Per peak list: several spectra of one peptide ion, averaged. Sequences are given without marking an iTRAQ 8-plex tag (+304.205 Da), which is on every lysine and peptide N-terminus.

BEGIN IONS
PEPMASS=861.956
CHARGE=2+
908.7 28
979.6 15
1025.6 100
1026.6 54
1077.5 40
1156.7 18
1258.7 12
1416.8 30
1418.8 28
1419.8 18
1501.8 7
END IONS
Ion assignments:
908.7: b5
1077.5: y9
Peptide candidates:
#1 ELVVYPADEPMR (confidence 0.60)

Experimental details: The sample is from Arabidopsis thaliana. Fragmentation by CID. MS2 resolution: low (0.5 m/z tolerance).